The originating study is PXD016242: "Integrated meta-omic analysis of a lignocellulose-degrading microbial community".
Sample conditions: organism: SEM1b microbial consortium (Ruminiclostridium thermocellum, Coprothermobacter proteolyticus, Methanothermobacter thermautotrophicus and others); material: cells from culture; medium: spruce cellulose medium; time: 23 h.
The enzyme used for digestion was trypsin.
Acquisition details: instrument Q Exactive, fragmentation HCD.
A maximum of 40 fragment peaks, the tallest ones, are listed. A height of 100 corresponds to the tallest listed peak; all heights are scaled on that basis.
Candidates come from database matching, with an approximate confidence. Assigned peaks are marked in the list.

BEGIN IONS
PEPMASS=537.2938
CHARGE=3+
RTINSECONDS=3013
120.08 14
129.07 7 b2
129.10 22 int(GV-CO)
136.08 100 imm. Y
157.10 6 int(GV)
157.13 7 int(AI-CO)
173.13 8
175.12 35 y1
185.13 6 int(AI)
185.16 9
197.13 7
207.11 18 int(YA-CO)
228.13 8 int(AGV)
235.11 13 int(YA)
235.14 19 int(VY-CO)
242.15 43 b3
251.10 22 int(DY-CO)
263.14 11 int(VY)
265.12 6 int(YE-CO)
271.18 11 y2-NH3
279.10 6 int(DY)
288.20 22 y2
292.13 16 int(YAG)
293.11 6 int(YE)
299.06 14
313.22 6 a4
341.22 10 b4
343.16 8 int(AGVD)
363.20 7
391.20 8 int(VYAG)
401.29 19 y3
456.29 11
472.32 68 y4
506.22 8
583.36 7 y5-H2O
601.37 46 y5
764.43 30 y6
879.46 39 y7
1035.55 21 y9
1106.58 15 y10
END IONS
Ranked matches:
* GAIVYAGVDYEAILR | very strong, 99%
Calculated mass: 1608.8512 Da | Precursor mass error: +5.2 ppm | Matched intensity: 89%